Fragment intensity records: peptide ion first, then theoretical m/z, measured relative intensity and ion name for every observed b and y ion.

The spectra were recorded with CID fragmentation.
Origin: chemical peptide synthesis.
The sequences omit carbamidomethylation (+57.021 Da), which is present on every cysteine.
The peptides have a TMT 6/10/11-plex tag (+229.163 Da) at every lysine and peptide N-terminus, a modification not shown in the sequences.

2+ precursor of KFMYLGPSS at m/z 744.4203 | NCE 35
- (290.135 11) (y3)
- (347.156 8) (y4)
- (460.240 3) (y5)
- (514.804 76) (b4²⁺)
- (571.346 64) (b5²⁺)
- (587.428 11) (b1)
- (599.857 100) (b6²⁺)
- (623.304 5) (y6)
- (648.383 8) (b7²⁺)
- (691.899 51) (b8²⁺)
- (734.497 7) (b2)
- (865.537 17) (b3)
- (901.412 2) (y8)
- (1028.600 31) (b4)
- (1141.684 32) (b5)
- (1198.706 31) (b6)

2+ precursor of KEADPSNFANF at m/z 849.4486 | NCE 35
- (500.297 3) (b5²⁺)
- (543.813 2) (b6²⁺)
- (587.428 6) (b1)
- (600.835 19) (b7²⁺)
- (674.369 22) (b8²⁺)
- (709.888 49) (b9²⁺)
- (716.471 5) (b2)
- (766.909 82) (b10²⁺)
- (787.508 5) (b3)
- (796.362 45) (y7)
- (902.535 100) (b4)
- (911.389 1) (y8)
- (1086.620 2) (b6)
- (1200.662 3) (b7)
- (1347.731 2) (b8)
- (1418.768 3) (b9)

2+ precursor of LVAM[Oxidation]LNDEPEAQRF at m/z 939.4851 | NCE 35
- (322.187 2) (y2)
- (343.254 24) (b1)
- (442.323 16) (b2)
- (450.246 2) (y3)
- (513.360 20) (b3)
- (521.283 14) (y4)
- (650.326 12) (y5)
- (660.395 10) (b4)
- (683.309 4) (y11²⁺)
- (718.827 4) (y12²⁺)
- (747.378 45) (y6)
- (768.362 22) (y13²⁺)
- (773.479 24) (b5)
- (856.946 100) (b13²⁺)
- (876.421 69) (y7)
- (887.522 24) (b6)
- (991.448 22) (y8)
- (1002.549 39) (b7)
- (1105.491 8) (y9)
- (1131.592 24) (b8)
- (1218.575 6) (y10)
- (1228.645 4) (b9)
- (1357.687 4) (b10)
- (1365.610 6) (y11)
- (1428.724 2) (b11)
- (1436.647 4) (y12)
- (1535.716 49) (y13)
- (1556.783 4) (b12)

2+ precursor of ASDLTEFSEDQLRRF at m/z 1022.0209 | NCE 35
- (301.207 2) (b1)
- (322.187 3) (y2)
- (388.239 2) (b2)
- (503.266 48) (b3)
- (599.304 5) (y9²⁺)
- (616.350 9) (b4)
- (714.349 4) (y11²⁺)
- (717.398 8) (b5)
- (719.431 55) (y5)
- (770.891 56) (y12²⁺)
- (828.405 13) (y13²⁺)
- (834.458 25) (y6)
- (846.441 38) (b6)
- (861.431 7) (b13²⁺)
- (871.921 2) (y14²⁺)
- (939.481 94) (b14²⁺)
- (963.501 2) (y7)
- (993.509 15) (b7)
- (1050.533 3) (y8)
- (1080.541 5) (b8)
- (1197.601 16) (y9)
- (1209.584 17) (b9)
- (1324.611 100) (b10)
- (1326.644 4) (y10)
- (1427.691 1) (y11)
- (1452.669 3) (b11)
- (1540.775 16) (y12)
- (1565.753 3) (b12)
- (1721.854 6) (b13)

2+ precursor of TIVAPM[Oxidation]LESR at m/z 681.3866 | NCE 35
- (262.151 65) (y2)
- (331.218 25) (b1)
- (374.687 3) (y6²⁺)
- (391.194 2) (y3)
- (444.302 41) (b2)
- (504.278 8) (y4)
- (516.281 1) (y9²⁺)
- (543.370 47) (b3)
- (614.407 100) (b4)
- (651.313 49) (y5)
- (748.366 26) (y6)
- (819.403 24) (y7)
- (858.496 13) (b6)
- (918.471 25) (y8)
- (971.580 4) (b7)
- (1031.555 21) (y9)
- (1100.622 49) (b8)
- (1187.654 4) (b9)

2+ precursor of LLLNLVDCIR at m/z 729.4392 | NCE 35
- (288.203 2) (y2)
- (343.254 34) (b1)
- (448.234 100) (y3)
- (456.338 34) (b2)
- (563.261 10) (y4)
- (569.422 27) (b3)
- (662.329 12) (y5)
- (683.465 30) (b4)
- (775.413 10) (y6)
- (796.549 29) (b5)
- (889.456 29) (y7)
- (895.618 23) (b6)
- (1002.540 33) (y8)
- (1010.645 84) (b7)
- (1115.624 40) (y9)
- (1170.675 9) (b8)
- (1283.760 9) (b9)

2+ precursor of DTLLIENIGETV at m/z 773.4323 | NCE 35
- (345.197 16) (b1)
- (348.177 3) (y3)
- (405.198 12) (y4)
- (446.245 3) (b2)
- (518.282 16) (y5)
- (559.329 19) (b3)
- (632.325 34) (y6)
- (672.413 59) (b4)
- (761.368 44) (y7)
- (785.497 100) (b5)
- (874.452 28) (y8)
- (914.540 62) (b6)
- (987.536 19) (y9)
- (1028.583 50) (b7)
- (1141.667 100) (b8)
- (1198.688 16) (b9)
- (1201.667 6) (y11)
- (1327.731 47) (b10)

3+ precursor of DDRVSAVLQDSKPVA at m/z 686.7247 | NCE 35
- (286.176 5) (y3)
- (308.666 3) (b3²⁺)
- (345.197 10) (b1)
- (358.200 1) (b4²⁺)
- (401.716 3) (b5²⁺)
- (423.250 3) (y6²⁺)
- (437.235 8) (b6²⁺)
- (460.224 10) (b2)
- (486.769 18) (b7²⁺)
- (487.279 8) (y7²⁺)
- (543.821 24) (y8²⁺)
- (593.356 15) (y9²⁺)
- (607.341 32) (b9²⁺)
- (616.325 13) (b3)
- (628.874 12) (y10²⁺)
- (643.434 19) (y4)
- (664.854 100) (b10²⁺)
- (672.390 13) (y11²⁺)
- (708.370 7) (b11²⁺)
- (715.394 5) (b4)
- (730.466 37) (y5)
- (799.975 25) (y13²⁺)
- (802.426 3) (b5)
- (845.493 18) (y6)
- (857.488 31) (y14²⁺)
- (873.463 12) (b6)
- (886.999 44) (b12²⁺)
- (935.525 1) (b13²⁺)
- (972.531 8) (b7)
- (973.552 11) (y7)
- (1085.615 4) (b8)
- (1086.636 5) (y8)
- (1185.704 3) (y9)
- (1213.674 3) (b9)
- (1328.701 3) (b10)

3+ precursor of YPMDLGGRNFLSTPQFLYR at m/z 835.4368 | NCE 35
- (393.234 10) (b1)
- (560.295 4) (b8²⁺)
- (562.809 1) (y9²⁺)
- (598.335 1) (y4)
- (617.316 2) (b9²⁺)
- (621.327 2) (b3)
- (690.850 2) (b10²⁺)
- (726.393 2) (y5)
- (736.354 40) (b4)
- (747.392 4) (b11²⁺)
- (771.415 4) (y12²⁺)
- (790.908 6) (b12²⁺)
- (799.926 4) (y13²⁺)
- (823.446 8) (y6)
- (841.432 2) (b13²⁺)
- (849.438 2) (b5)
- (884.978 100) (y15²⁺)
- (889.958 2) (b14²⁺)
- (906.459 2) (b6)
- (924.494 5) (y7)
- (942.492 2) (y16²⁺)
- (953.988 5) (b15²⁺)
- (963.481 2) (b7)
- (1011.526 7) (y8)
- (1027.522 6) (b16²⁺)
- (1056.538 41) (y18²⁺)
- (1084.064 2) (b17²⁺)
- (1124.610 3) (y9)
- (1165.596 6) (b18²⁺)
- (1271.678 2) (y10)
- (1385.721 2) (y11)

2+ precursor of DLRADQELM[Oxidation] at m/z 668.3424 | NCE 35
- (279.137 11) (y2)
- (345.197 44) (b1)
- (400.727 78) (b5²⁺)
- (464.756 11) (b6²⁺)
- (529.277 100) (b7²⁺)
- (536.238 22) (y4)
- (585.819 100) (b8²⁺)
- (614.382 22) (b3)
- (800.446 78) (b5)
- (991.488 33) (y8)
- (1170.632 11) (b8)

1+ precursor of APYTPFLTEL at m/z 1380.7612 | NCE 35
- (475.276 1) (y4)
- (561.323 20) (b3)
- (662.371 82) (b4)
- (719.397 46) (y6)
- (820.445 17) (y7)
- (906.492 44) (b6)
- (1019.576 71) (b7)
- (1080.561 77) (y9)
- (1120.624 50) (b8)
- (1249.667 100) (b9)

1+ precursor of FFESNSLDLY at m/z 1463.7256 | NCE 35
- (524.307 3) (b2)
- (653.350 9) (b3)
- (740.382 4) (b4)
- (854.425 7) (b5)
- (941.457 9) (b6)
- (1054.541 13) (b7)
- (1169.568 100) (b8)
- (1282.652 46) (b9)

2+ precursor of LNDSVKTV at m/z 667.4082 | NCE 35
- (343.254 29) (b1)
- (457.297 7) (b2)
- (496.285 4) (y7²⁺)
- (558.345 45) (b6²⁺)
- (572.324 100) (b3)
- (576.392 14) (y3)
- (608.869 44) (b7²⁺)
- (675.460 3) (y4)
- (758.425 8) (b5)
- (762.492 87) (y5)
- (877.519 9) (y6)
- (991.562 49) (y7)

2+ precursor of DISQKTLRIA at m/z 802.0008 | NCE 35
- (345.197 22) (b1)
- (359.240 1) (y3)
- (458.281 6) (b2)
- (472.324 3) (y4)
- (515.818 2) (b5²⁺)
- (529.848 6) (y7²⁺)
- (545.313 4) (b3)
- (566.342 4) (b6²⁺)
- (573.372 9) (y5)
- (622.884 10) (b7²⁺)
- (629.906 72) (y9²⁺)
- (673.372 6) (b4)
- (700.935 67) (b8²⁺)
- (757.477 100) (b9²⁺)
- (930.630 5) (y6)
- (1030.630 4) (b5)
- (1058.688 3) (y7)
- (1131.677 2) (b6)
- (1145.720 10) (y8)
- (1244.761 3) (b7)
- (1258.804 15) (y9)